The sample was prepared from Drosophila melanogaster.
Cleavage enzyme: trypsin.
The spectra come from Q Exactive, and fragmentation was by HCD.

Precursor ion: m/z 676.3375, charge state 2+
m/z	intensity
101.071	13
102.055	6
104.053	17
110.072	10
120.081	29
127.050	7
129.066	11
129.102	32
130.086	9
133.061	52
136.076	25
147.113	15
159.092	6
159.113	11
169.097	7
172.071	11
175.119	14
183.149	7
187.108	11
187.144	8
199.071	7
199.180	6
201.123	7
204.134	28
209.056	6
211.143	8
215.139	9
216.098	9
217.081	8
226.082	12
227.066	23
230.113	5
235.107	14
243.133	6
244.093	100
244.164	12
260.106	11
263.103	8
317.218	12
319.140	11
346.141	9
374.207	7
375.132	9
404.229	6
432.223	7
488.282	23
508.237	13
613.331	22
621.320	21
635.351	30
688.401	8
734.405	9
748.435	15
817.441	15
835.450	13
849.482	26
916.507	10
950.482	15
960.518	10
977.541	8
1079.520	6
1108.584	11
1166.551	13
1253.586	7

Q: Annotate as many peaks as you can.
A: 147.113 (y1 +K), 204.134 (y2 +G), 317.218 (y3 +I), 488.282 (y5 +GN), 635.351 (y6 +F), 748.435 (y7 +L), 849.482 (y8 +T), 977.541 (y9 +Q), 1108.584 (y10 +M), 244.093 (b2 +DQ), 375.132 (b3 +M), 129.102 (y1-H2O), 130.086 (y1-NH3), 187.108 (y2-NH3), 960.518 (y9-NH3), 226.082 (b2-H2O), 227.066 (b2-NH3), 216.098 (a2), 172.071 (int(GN)), 187.144 (int(TL-CO)), 215.139 (int(TL)), 230.113 (int(QT)), 260.106 (int(QM)), 319.140 (int(FGN)), 432.223 (int(LFGN)), 101.071 (Q immonium), 104.053 (M immonium), 120.081 (F immonium)

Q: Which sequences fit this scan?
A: DQMQTLFGNIGK, 0.99

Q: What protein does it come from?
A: Splicing factor SRp54 (Srp54, O61646), residues 22 to 33.

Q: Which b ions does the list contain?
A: b2 and b3.

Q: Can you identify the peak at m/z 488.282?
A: m/z 488.282 is labelled y5, which refers to the last 5 residues (GNIGK), charge 1+.

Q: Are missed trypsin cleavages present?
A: Zero missed sites.